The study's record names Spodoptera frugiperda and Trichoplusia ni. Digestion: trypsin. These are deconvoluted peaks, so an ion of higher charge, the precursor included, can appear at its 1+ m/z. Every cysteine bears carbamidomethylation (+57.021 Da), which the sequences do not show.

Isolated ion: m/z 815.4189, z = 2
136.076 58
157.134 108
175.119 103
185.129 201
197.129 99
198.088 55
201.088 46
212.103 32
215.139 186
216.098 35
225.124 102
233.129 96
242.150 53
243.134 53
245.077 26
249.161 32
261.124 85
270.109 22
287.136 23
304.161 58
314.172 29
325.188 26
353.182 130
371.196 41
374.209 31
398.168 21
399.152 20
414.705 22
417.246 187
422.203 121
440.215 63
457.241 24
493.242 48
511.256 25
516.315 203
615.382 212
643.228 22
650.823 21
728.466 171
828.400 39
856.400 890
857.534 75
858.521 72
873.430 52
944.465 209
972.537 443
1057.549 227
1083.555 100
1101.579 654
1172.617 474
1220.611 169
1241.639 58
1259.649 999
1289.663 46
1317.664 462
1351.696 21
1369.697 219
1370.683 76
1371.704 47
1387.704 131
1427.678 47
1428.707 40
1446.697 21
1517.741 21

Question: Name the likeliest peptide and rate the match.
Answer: ELQSAEDEIVVLER - 0.99

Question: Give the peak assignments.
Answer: 175.119 = y1; 198.088 = QS-H2O internal; 201.088 = AE internal; 215.139 = a2; 216.098 = QS internal; 225.124 = b2-H2O; 242.150 = LQ internal; 243.134 = b2; 245.077 = ED internal; 287.136 = y2-NH3; 304.161 = y2; 353.182 = b3-H2O; 371.196 = b3; 417.246 = y3; 440.215 = b4-H2O; 511.256 = b5-H2O; 516.315 = y4; 615.382 = y5; 728.466 = y6; 972.537 = y8; 1101.579 = y9; 1172.617 = y10; 1241.639 = y11-H2O; 1259.649 = y11; 1369.697 = y12-H2O; 1370.683 = y12-NH3; 1387.704 = y12

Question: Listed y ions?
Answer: y1, y2, y3, y4, y5, y6, y8, y9, y10, y11 and y12.

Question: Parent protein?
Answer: Septin-interacting protein 1 isoform X1 (LOC113499150, A0A7E5W442, Trichoplusia ni), residues 317 to 330.

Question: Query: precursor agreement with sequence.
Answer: The theoretical m/z is 815.4201, which gives an error of -1.5 ppm.

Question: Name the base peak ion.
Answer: The signal at m/z 1259.649 is annotated y11: the last 11 residues (SAEDEIVVLER), charge 1+.